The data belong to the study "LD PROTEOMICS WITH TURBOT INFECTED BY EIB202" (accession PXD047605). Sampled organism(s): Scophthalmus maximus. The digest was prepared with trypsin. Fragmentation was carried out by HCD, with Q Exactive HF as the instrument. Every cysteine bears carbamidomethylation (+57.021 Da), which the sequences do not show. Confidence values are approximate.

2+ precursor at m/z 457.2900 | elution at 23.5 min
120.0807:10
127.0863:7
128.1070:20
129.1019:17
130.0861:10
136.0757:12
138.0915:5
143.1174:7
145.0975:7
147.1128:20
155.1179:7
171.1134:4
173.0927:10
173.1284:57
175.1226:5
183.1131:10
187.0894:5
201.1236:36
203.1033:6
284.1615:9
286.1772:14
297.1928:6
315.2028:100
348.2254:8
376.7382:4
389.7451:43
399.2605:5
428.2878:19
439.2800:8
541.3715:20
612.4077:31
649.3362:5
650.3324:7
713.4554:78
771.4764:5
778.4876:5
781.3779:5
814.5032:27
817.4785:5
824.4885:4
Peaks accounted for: 147.1128 is y1 | 315.2028 is y3 | 428.2878 is y4 | 541.3715 is y5 | 612.4077 is y6 | 713.4554 is y7 | 814.5032 is y8 | 201.1236 is b2 | 129.1019 is y1-H2O | 130.0861 is y1-NH3 | 297.1928 is y3-H2O | 348.2254 is y7-H2O^2 | 183.1131 is b2-H2O | 284.1615 is b3-H2O | 173.1284 is a2 | 145.0975 is int TA-CO | 173.0927 is int TA | 203.1033 is int TT | 286.1772 is int TAL | 399.2605 is int TALL
Call: VTTALLPAK [0.99]
Modifications: none
Chemical formula: C42H76N10O12
Monoisotopic mass: 912.5644 Da
Mass error: +1.1 ppm
Bond coverage: 7 of 8
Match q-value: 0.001
Peptide ends: one end was not made by the enzyme
Order not fixed by the main ion series: P7-A8